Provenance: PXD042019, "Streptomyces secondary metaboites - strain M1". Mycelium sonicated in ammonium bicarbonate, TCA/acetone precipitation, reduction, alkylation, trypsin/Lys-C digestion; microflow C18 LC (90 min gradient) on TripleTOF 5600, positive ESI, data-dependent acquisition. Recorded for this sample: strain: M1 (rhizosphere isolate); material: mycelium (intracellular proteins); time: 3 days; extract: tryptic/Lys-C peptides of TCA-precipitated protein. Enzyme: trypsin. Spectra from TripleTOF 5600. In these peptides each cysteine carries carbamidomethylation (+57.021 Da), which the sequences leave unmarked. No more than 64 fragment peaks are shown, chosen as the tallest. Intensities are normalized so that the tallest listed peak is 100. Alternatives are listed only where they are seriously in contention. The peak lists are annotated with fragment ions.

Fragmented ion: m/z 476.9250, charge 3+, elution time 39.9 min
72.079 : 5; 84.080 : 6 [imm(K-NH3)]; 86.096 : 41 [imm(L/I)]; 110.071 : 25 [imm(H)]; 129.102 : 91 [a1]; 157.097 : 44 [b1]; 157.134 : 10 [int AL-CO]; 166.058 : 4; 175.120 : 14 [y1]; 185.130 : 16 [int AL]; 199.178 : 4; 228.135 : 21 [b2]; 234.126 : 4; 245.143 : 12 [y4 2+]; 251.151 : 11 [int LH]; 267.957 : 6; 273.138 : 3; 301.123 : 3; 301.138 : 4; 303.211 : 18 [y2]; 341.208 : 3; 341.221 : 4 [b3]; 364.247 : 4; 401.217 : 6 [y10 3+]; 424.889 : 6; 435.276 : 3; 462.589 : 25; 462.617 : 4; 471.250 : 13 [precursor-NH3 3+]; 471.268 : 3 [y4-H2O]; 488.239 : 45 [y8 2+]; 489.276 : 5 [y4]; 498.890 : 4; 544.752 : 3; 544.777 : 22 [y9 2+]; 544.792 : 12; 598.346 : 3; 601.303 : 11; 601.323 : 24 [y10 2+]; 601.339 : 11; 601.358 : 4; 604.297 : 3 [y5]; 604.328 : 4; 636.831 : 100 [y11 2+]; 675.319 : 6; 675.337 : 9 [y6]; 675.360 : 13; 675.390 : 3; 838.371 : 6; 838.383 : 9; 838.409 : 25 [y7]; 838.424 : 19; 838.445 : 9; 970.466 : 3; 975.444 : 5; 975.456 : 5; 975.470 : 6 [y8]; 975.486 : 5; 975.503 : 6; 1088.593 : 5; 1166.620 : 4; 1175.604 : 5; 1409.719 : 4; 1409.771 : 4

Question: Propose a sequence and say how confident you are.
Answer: (carb)-IALLHYADGEKR, probability 85%; or other, probability 15%